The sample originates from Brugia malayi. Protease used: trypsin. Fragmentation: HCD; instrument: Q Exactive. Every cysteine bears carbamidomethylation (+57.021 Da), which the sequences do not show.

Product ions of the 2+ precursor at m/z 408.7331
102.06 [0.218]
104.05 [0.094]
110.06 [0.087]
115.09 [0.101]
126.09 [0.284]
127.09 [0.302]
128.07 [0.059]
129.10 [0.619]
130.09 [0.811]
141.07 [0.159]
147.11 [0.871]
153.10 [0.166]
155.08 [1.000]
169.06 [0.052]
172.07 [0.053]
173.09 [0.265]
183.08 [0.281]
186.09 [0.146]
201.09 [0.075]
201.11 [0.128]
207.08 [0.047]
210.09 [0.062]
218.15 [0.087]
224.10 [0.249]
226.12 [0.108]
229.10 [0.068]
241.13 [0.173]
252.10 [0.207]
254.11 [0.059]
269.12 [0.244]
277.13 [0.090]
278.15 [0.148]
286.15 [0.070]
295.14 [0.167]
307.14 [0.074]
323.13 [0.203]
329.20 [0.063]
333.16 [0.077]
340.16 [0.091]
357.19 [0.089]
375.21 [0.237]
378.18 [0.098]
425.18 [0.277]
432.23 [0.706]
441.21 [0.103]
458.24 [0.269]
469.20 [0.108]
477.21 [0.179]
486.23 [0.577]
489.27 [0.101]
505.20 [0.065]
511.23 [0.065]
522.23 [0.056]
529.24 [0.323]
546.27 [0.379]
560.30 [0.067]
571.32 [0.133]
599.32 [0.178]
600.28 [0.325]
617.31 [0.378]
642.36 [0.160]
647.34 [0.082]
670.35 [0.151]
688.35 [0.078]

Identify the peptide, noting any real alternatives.
REAELAK [very high, 98%]

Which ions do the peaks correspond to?
- y1, 147.11
- y2, 218.15
- b2, 286.15
- b3, 357.19
- b4, 486.23
- b5, 599.32
- b6, 670.35
- y1-H2O, 129.10
- y1-NH3, 130.09
- b2-NH3, 269.12
- b3-NH3, 340.16
- b4-NH3, 469.20
- a3, 329.20
- a4, 458.24
- a5, 571.32
- a6, 642.36
- immonium E, 102.06